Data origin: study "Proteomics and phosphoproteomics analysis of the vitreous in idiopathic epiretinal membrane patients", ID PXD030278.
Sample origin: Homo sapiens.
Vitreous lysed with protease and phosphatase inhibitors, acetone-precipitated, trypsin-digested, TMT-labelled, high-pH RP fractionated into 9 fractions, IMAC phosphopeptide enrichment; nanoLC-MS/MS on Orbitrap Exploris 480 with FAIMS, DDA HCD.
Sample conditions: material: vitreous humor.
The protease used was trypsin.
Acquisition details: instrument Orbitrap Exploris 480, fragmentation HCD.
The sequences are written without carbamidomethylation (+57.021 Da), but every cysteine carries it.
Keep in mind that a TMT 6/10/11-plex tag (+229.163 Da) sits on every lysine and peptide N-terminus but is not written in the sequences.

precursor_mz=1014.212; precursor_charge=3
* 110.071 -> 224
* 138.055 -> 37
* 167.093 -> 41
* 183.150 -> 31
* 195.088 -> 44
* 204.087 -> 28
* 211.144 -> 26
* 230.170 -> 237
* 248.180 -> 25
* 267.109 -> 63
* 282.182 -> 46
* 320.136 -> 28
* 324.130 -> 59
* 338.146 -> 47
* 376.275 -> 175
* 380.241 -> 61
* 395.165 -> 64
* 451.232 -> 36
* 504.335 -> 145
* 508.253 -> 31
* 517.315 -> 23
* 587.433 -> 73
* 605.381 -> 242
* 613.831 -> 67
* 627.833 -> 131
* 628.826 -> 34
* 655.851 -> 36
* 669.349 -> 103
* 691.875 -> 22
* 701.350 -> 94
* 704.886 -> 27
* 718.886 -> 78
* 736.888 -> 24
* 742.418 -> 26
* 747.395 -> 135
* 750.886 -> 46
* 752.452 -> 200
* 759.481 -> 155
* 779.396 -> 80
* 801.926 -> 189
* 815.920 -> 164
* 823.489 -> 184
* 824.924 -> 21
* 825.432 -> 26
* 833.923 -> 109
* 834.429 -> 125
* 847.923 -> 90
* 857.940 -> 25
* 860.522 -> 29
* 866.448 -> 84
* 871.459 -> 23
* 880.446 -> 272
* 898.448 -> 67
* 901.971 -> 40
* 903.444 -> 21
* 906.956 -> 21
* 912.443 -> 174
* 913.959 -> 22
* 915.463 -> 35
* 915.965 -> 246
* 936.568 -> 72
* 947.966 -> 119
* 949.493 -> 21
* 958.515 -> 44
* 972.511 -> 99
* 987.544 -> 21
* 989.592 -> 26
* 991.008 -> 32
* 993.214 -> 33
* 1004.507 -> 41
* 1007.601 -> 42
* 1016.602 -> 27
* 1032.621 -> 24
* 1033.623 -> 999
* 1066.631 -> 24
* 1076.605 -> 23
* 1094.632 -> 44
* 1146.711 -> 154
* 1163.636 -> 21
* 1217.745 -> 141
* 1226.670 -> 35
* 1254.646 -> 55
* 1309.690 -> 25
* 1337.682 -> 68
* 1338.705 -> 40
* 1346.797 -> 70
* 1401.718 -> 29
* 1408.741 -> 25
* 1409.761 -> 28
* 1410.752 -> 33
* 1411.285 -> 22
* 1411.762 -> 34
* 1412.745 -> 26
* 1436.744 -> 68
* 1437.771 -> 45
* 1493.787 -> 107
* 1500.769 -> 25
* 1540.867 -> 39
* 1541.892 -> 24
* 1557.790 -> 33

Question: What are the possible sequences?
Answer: {"KGDTFSCM[+15.9949]VGHEALPLAFTQK": 0.99}

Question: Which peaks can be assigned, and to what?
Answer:
  376.28 y1
  504.34 y2
  605.38 y3
  752.45 y4
  823.49 y5
  936.57 y6
  1033.62 y7
  517.32 y7++
  1146.71 y8
  1217.75 y9
  1346.80 y10
  742.42 y11++
  1540.87 y12
  587.43 b1
  759.48 b3
  380.24 b3++
  860.52 b4
  1007.60 b5
  1094.63 b6
  1254.65 b7
  627.83 b7++
  1401.72 b8
  701.35 b8++
  1500.77 b9
  750.89 b9++
  1557.79 b10
  779.40 b10++
  847.92 b11++
  912.44 b12++
  947.97 b13++
  1004.51 b14++
  1016.60 y7-NH3
  989.59 b5-H2O
  1076.61 b6-H2O
  1493.79 b10-CH4SO
  903.44 b12-H2O++
  1066.63 a6
  1226.67 a7
  167.09 int(GH-CO)
  183.15 int(LP-CO)
  195.09 int(GH)
  211.14 int(LP)
  267.11 int(HE)
  282.18 int(ALP)
  320.14 int(HEA-H2O)
  324.13 int(GHE)
  338.15 int(HEA)
  395.17 int(GHEA)
  451.23 int(HEAL)
  110.07 imm(H)
  230.17 intact tag

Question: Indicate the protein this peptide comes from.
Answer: Immunoglobulin heavy constant alpha 1 (IGHA1, P01876), residues 307 to 327.

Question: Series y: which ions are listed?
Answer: y1, y2, y3, y4, y5, y6, y7, y8, y9, y10, y11 and y12.